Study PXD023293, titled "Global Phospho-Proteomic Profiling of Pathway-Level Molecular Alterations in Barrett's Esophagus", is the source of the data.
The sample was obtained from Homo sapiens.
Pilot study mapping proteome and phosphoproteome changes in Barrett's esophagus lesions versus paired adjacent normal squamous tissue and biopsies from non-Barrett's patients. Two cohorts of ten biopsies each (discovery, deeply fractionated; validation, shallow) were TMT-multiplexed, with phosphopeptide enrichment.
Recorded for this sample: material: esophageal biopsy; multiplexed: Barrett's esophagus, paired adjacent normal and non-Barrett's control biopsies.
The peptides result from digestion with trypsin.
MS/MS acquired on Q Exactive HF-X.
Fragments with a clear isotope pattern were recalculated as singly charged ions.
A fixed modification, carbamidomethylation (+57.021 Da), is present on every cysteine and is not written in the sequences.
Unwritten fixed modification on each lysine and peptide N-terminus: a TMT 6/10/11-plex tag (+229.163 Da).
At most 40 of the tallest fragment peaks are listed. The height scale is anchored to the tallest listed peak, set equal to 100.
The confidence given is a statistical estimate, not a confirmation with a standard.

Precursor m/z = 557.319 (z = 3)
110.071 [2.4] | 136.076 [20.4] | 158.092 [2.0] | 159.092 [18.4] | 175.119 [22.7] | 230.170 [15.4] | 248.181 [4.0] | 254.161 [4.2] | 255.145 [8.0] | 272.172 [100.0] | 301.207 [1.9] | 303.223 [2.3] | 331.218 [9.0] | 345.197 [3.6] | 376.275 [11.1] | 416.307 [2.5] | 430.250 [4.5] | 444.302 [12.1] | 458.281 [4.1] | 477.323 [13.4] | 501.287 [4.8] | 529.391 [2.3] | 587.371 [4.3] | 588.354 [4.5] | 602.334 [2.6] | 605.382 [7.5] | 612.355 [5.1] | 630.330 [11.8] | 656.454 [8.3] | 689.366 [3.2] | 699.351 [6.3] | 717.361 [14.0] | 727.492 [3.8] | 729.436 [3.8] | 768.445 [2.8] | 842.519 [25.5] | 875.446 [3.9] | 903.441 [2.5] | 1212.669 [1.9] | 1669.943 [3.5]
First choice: DIPGLTDTTVPRR, very likely
Modifications: only the fixed ones; Calculated mass: 1668.9362 Da; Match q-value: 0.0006; From protein: Small ribosomal subunit protein eS6 (RPS6, P62753); Residues: 120-132; Species: Homo sapiens; Measured neutral mass: 1668.935 Da; Residues the ladder does not order: P3-G4, L5-D7, T8-P11
Identified fragments:
| m/z | ion |
|---|---|
| 158.092 | y1-NH3+ |
| 175.119 | y1+ |
| 230.170 | tag ion |
| 331.218 | y2+ |
| 345.197 | b1+ |
| 458.281 | b2+ |
| 612.355 | b4+ |
| 729.436 | y6+ |
| 1212.669 | y11+ |
| 1669.943 | precursor+ |